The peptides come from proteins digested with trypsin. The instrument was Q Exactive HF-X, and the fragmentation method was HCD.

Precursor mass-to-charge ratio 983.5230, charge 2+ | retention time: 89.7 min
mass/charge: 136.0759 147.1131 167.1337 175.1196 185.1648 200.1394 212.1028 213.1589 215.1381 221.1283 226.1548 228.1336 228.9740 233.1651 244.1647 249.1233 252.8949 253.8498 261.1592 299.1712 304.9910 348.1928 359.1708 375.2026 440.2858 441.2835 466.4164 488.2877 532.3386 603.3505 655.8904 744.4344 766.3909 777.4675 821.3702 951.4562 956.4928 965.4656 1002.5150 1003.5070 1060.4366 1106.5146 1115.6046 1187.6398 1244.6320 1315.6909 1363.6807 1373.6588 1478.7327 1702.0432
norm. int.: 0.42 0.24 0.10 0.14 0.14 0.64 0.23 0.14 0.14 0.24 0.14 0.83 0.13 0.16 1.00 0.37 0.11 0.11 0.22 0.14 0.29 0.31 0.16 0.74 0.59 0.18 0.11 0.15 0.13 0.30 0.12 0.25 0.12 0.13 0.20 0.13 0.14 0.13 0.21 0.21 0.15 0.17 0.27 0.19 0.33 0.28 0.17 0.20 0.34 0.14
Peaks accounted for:
mz,ion
147.1131,y1
244.1647,y2
440.2858,y4
603.3505,y5
1002.5150,y9
1115.6046,y10
1244.6320,y11
1315.6909,y12
1478.7327,y13
228.1336,b2
375.2026,b3
488.2877,b4
1363.6807,b12
226.1548,y2-H2O
200.1394,a2
233.1651,internal-LF-CO
261.1592,internal-LF
348.1928,internal-LYA
136.0759,immonium Y
Putative peptide: NLFLYAEIDGNLYPVPK (prob. 99%)
PTMs: none; Formula: C94H140N20O26; Calculated mass: 1965.0248 Da; Backbone bonds with an ion: 11 of 16; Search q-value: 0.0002; Neutral mass: 1965.031 Da